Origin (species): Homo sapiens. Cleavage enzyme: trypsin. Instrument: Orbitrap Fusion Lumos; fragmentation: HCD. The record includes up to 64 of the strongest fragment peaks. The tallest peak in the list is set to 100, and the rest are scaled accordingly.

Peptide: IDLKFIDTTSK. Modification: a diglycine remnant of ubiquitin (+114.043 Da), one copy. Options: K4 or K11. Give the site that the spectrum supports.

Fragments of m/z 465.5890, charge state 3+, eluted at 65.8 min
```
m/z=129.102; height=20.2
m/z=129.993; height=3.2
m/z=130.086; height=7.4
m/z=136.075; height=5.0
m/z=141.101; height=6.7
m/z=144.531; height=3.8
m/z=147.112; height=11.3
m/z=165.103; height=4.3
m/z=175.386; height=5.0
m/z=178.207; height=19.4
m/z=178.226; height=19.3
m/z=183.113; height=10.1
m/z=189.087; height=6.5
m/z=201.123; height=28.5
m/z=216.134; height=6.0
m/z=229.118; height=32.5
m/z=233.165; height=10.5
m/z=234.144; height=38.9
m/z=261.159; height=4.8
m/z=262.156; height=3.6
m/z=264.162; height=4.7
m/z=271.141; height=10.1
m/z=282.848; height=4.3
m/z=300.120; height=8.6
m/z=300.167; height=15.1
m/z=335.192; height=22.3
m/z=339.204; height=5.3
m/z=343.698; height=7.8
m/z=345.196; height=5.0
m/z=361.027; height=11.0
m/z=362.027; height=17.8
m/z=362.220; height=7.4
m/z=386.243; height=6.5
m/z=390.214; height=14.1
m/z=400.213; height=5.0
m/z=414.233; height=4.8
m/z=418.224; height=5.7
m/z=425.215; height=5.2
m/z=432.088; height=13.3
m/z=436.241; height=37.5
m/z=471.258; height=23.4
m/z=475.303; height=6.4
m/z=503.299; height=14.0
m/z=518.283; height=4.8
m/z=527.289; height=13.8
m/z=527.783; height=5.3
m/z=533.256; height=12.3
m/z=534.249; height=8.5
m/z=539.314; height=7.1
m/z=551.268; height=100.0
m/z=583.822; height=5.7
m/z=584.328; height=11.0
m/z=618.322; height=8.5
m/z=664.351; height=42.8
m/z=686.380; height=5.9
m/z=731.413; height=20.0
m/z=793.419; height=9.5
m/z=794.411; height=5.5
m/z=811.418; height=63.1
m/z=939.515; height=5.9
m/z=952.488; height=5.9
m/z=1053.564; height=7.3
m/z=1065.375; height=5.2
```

Looking at y5 at 551.268, y6 at 664.351 and y7 at 811.418, the match is with K4, not with K11. The location is K4: IDLK(gg)FIDTTSK.

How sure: firm, 99%
Fragment assignments: 147.112 [y1] | 234.144 [y2] | 335.192 [y3] | 436.241 [y4] | 551.268 [y5] | 664.351 [y6] | 811.418 [y7] | 1053.564 [y8] | 527.289 [y8++] | 583.822 [y9++] | 229.118 [b2] | 731.413 [b5] | 129.102 [y1-H2O] | 130.086 [y1-NH3] | 216.134 [y2-H2O] | 418.224 [y4-H2O] | 533.256 [y5-H2O] | 793.419 [y7-H2O] | 518.283 [y8-H2O++] | 414.233 [b6-NH3++] | 471.258 [b7-H2O++] | 201.123 [a2] | 189.087 [int TS] | 233.165 [int FI-CO] | 261.159 [int FI] | 362.220 [int K(gg)F-CO] | 390.214 [int K(gg)F] | 503.299 [int LK(gg)F] | 618.322 [int DLK(gg)F]